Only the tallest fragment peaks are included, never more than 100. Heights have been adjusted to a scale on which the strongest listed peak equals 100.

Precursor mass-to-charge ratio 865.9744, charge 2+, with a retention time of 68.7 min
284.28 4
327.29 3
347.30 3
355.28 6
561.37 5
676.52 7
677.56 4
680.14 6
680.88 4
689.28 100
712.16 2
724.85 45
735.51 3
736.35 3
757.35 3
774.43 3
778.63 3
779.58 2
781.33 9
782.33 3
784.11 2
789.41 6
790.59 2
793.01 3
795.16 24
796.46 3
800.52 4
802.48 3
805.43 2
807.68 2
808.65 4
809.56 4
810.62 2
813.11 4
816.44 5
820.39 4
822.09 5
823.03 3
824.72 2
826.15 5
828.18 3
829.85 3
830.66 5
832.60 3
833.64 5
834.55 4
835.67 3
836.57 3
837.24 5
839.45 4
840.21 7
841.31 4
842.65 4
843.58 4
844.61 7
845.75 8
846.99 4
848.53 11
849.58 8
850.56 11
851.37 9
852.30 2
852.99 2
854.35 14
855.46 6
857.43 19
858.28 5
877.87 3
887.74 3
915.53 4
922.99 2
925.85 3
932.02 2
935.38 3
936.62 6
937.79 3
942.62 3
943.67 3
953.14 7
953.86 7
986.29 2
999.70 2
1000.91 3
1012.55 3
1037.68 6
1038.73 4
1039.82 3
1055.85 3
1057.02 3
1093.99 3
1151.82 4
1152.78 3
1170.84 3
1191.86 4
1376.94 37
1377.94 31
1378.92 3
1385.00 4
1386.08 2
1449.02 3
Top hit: GLLAPQNTFLDTIATR, probability 99%
Chemical formula: C77H127N21O24
Mass error: -1.2 ppm
Bonds covered: 8 of 15
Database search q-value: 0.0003
Neutral mass: 1729.934 Da
Residues whose order the peaks leave open: G1-L2, P5-Q6, N7-T8, L10-D11, T12-I13, A14-R16
Identified fragments: 347.30 y3, 561.37 y5, 789.41 y7, 936.62 y8, 1151.82 y10, 1376.94 y12, 689.28 y12^2+, 724.85 y13^2+, 781.33 y14^2+, 284.28 b3, 355.28 b4, 942.62 b9, 1170.84 b11, 327.29 a4, 790.59 y7 isotope, 937.79 y8 isotope, 1377.94 y12 isotope

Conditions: Species sampled: Mus musculus. Experimental condition: strain: C57BL/6; material: brain cortex. Proteolysis was carried out with trypsin. The spectra come from Orbitrap Fusion Lumos, and fragmentation was by CID. MS2 resolution: low (0.5 m/z tolerance).